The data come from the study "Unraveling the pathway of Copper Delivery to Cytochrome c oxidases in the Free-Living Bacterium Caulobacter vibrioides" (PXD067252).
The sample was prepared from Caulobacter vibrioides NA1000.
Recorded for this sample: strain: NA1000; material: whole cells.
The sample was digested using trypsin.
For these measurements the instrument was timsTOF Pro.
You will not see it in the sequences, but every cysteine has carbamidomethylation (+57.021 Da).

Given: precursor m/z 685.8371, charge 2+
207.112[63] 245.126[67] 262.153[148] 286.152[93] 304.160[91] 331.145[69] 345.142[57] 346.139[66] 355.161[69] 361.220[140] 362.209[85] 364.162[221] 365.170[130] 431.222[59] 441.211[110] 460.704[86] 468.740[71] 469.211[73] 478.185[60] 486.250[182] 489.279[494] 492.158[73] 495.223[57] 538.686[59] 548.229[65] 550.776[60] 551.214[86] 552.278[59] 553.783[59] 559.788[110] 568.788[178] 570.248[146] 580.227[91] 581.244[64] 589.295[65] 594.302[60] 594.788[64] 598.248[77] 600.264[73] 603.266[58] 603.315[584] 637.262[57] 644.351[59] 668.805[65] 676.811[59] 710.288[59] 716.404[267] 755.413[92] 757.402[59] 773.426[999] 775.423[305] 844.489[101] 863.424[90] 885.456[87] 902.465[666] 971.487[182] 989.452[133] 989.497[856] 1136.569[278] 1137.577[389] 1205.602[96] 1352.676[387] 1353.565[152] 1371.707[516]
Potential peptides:
  FSFSEGLNQVSR | 99%
Error: -2.2 ppm
Bond coverage: 9 of 11
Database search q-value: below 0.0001
Source protein: AcrB-family cation/multidrug efflux pump (CCNA_02809, A0A0H3CBK5)
Organism: Caulobacter vibrioides
Observed mass: 1369.660 Da
Order not fixed by the main ion series: F1-S2, S11-R12
Explained peaks: {"a2": 207.112, "y2-NH3": 245.126, "y2": 262.153, "y3": 361.220, "b3-H2O": 364.162, "a4": 441.211, "b4": 469.211, "y9-H2O^2": 486.250, "y4": 489.279, "y10-H2O^2": 559.788, "y10^2": 568.788, "b5": 598.248, "y5": 603.315, "b6-H2O": 637.262, "y6": 716.404, "y7-H2O": 755.413, "y7": 773.426, "y8-NH3": 885.456, "y8": 902.465, "y9-H2O": 971.487, "y9": 989.497, "y10": 1136.569, "y10 iso1": 1137.577, "y11-H2O": 1205.602}